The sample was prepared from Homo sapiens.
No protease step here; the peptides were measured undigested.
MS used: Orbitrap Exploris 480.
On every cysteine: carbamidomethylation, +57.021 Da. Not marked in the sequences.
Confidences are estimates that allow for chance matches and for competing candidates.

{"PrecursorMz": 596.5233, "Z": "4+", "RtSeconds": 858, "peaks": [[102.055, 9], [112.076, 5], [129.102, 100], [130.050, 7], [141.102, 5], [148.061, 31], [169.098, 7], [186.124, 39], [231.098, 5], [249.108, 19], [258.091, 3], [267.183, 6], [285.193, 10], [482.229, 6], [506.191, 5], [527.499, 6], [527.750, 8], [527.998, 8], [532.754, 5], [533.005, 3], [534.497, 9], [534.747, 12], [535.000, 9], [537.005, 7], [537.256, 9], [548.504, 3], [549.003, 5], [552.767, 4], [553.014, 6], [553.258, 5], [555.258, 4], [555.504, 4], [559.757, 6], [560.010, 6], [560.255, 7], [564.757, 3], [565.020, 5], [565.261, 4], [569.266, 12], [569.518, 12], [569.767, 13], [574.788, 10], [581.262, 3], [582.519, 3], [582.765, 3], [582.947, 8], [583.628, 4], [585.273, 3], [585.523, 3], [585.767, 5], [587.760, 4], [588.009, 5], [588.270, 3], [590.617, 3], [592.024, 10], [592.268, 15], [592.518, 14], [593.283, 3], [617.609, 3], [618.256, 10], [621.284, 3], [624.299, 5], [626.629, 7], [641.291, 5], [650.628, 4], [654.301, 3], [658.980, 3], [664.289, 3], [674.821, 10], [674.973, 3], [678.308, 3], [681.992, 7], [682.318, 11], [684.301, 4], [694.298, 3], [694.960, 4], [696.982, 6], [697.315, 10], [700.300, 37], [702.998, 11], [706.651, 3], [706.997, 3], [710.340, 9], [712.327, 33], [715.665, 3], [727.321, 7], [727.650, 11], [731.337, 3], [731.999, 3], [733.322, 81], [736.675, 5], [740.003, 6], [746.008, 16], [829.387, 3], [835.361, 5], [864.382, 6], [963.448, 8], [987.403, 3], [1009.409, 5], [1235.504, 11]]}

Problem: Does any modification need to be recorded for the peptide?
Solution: Modifications to report: none.

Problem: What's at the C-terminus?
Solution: Glutamate [E].

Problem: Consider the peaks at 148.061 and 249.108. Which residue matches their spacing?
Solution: The distance between the peaks is 101.047, which fits the residue mass of threonine (T), 101.048.

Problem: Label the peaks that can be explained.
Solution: 102.055 is immonium E, 130.050 is y1-H2O, 148.061 is y1, 169.098 is b2-NH3, 186.124 is b2, 231.098 is y2-H2O, 249.108 is y2, 258.091 is internal PC, 267.183 is b3-H2O, 285.193 is b3, 506.191 is y4, 574.788 is b10²⁺, 582.947 is b15³⁺, 592.024 is prec-H2O⁴⁺, 592.268 is prec-NH3⁴⁺, 592.518 is prec-NH3⁴⁺ isotope, 618.256 is y10²⁺, 626.629 is b16³⁺, 658.980 is b17³⁺, 700.300 is y17³⁺, 712.327 is b18³⁺, 733.322 is y18³⁺, 746.008 is b19³⁺, 1009.409 is y8, 1235.504 is y10

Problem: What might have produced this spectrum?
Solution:
- GKVGTRCCTKPESERMPCTE	near certain

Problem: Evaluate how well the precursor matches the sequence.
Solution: The calculated m/z equals 596.5210; accordingly, the error equals +3.9 ppm.

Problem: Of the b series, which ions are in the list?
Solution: b2, b3, b10, b15, b16, b17, b18 and b19.

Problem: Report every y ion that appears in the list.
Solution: y1, y2, y4, y8, y10, y17 and y18.

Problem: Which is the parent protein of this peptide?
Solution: Albumin (ALB, P02769, Bos taurus), residues 454 to 473.